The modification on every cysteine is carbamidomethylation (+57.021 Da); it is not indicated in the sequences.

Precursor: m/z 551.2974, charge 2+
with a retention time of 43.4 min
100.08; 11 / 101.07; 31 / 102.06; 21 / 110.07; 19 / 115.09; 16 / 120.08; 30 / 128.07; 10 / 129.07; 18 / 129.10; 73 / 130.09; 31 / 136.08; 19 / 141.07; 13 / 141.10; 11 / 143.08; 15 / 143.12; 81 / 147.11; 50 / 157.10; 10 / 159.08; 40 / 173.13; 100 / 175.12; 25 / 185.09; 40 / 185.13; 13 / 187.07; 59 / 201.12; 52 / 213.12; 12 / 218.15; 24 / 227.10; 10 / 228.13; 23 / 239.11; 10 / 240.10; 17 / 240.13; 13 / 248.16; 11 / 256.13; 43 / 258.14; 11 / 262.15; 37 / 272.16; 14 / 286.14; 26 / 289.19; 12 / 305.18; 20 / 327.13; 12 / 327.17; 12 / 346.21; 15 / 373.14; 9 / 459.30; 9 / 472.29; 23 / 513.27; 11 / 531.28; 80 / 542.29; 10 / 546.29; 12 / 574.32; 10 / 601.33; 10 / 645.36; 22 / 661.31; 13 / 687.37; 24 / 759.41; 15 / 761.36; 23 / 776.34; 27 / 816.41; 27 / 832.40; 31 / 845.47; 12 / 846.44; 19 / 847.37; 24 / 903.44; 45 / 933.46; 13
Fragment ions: 147.11 y1 +K, 218.15 y2 +A, 289.19 y3 +A, 459.30 y5 +GL, 574.32 y6 +D, 645.36 y7 +A, 845.47 y9 +SL, 129.10 y1-18, 130.09 y1-17, 201.12 y2-17, 272.16 y3-17, 239.11 b2-18, 240.10 b2-17, 327.13 b3-17, 101.07 a1, 542.29 precursor-18(2+)
Suggested sequence: QQSLADGLAAK
Confidence in the match: firm
Modified residues: none; Calculated monoisotopic mass: 1100.5826 Da; Precursor mass error: -2.1 ppm; Bond coverage: 7 of 10; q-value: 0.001; Source protein: Methylenetetrahydrofolate reductase (NAD(P)H) (D9Q98_005757, A0A9D4TMM2); Organism: Chlorella vulgaris; Residues whose order the peaks leave open: S3-L4, G7-L8
Likely also present: DAVEGVPEGTK (2+), giving 187.07 b2, 248.16 y2, 286.14 b3, 305.18 y3, 531.28 y5, 687.37 y7, 816.41 y8

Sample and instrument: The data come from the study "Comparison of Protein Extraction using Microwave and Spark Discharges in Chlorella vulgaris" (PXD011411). In terms of species, the sample is from Chlorella vulgaris. The sample: material: whole cells; treatment: spark discharge; extract: pellet; time: directly processed. Proteins were cut into peptides with trypsin. The spectra come from Q Exactive, and fragmentation was by HCD.